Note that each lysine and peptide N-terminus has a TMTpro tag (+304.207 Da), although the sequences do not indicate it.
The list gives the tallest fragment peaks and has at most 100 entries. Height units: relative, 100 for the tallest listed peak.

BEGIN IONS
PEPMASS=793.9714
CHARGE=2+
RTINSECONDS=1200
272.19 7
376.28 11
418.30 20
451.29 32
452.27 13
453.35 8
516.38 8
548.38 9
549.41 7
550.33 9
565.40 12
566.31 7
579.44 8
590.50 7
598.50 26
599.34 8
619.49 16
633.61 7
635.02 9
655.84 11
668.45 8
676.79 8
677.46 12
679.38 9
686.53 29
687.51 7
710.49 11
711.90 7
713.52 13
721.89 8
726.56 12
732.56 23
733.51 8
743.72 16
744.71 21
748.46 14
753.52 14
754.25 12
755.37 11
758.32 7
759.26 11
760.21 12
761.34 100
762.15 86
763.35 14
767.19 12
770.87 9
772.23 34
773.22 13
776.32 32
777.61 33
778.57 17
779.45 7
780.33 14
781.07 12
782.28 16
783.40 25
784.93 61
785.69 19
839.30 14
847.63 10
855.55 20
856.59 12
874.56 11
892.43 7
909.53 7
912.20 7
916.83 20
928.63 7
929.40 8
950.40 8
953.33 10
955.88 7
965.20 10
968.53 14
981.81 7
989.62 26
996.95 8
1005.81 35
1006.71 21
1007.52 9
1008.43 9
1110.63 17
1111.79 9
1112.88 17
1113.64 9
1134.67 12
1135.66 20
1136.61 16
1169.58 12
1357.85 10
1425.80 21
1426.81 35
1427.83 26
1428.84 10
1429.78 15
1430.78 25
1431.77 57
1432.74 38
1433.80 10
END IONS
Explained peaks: 451.29 is y1; 598.50 is y2; 713.52 is y3; 855.55 is y5; 968.53 is y6; 619.49 is b3; 732.56 is b4; 874.56 is b6; 989.62 is b7; 784.93 is precursor-H2O^2; 452.27 is y1 13C; 599.34 is y2 13C; 733.51 is b4 13C
Likeliest peptide: SQVIAADFK
Estimated confidence: 90%
Mods: only the fixed ones
Formula: C60[13C]14H121N13[15N]4O20
Calculated monoisotopic mass: 1585.9325 Da
Mass error: -2.7 ppm
Explained intensity: 16%
Backbone bonds with an ion: 5 of 8
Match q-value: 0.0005
Source protein: GPI ethanolamine phosphate transferase 2, catalytic subunit (PIGG, Q5H8A4)
Position in protein: 780-788
Organism: Homo sapiens
Stretches of unproven order: S1-V3

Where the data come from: The sample analysed here came from Homo sapiens. HEK293T cells were subjected to Torin1 treatment or withdrawal of single amino acids, and newly synthesized proteins were labelled with azidohomoalanine, enriched on streptavidin and quantified by TMTpro 16plex. Experimental condition: strain: HEK293T; material: cultured cells; extract: AHA-labelled newly synthesized proteins, streptavidin enrichment. Enzyme: trypsin. Setup: Orbitrap Fusion Lumos, CID. Expect fragment mass errors of up to 0.5 m/z.